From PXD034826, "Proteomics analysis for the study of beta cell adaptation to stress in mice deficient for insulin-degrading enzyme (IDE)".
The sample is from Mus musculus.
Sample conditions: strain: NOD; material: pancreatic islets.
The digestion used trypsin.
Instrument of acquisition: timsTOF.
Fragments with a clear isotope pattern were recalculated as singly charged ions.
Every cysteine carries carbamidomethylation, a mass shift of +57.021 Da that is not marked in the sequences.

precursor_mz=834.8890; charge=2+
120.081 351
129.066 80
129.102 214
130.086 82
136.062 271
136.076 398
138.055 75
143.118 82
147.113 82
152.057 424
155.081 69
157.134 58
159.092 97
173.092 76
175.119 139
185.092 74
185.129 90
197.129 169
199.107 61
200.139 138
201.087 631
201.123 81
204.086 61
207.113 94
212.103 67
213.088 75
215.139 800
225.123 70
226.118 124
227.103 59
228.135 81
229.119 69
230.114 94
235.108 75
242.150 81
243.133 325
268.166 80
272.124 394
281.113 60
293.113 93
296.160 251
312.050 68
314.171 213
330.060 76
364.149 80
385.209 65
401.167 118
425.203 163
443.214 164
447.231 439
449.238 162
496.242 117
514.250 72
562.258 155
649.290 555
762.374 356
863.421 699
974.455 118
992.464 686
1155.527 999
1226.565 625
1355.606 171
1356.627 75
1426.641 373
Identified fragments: Imm-Y = 136.076 | internal-IA-28 = 157.134 | internal-AE-28 = 173.092 | y1 = 175.119 | internal-IA = 185.129 | internal-AE = 201.087 | internal-LS = 201.123 | internal-AY-28 = 207.113 | a2 = 215.139 | b2-18 = 225.123 | internal-AY = 235.108 | b2 = 243.133 | internal-AEA = 272.124 | internal-YE = 293.113 | b3-18 = 296.160 | b3 = 314.171 | internal-EAY = 364.149 | internal-IAEA = 385.209 | b4-18 = 425.203 | b4 = 443.214 | y4 = 447.231 | b5-18 = 496.242 | b5 = 514.250 | y5 = 562.258 | y6 = 649.290 | y7 = 762.374 | y8 = 863.421 | y9-18 = 974.455 | y9 = 992.464 | y10 = 1155.527 | y11 = 1226.565 | y12 = 1355.606 | y13 = 1426.641
Top hit: EIAEAYETLSDANSR
Estimated probability: 0.99
PTMs: none | Calculated mass: 1667.7639 Da | Precursor error: -0.2 ppm | Share of listed intensity explained: 73% | Cleavages seen: 11 of 14 | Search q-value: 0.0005 | From protein: DnaJ homolog subfamily B member 9 (Dnajb9, Q9QYI6) | Protein positions: 69-83 | Taxon: Mus musculus | Precursor neutral mass: 1667.763 Da | Order not fixed by the main ion series: E1-I2, A12-S14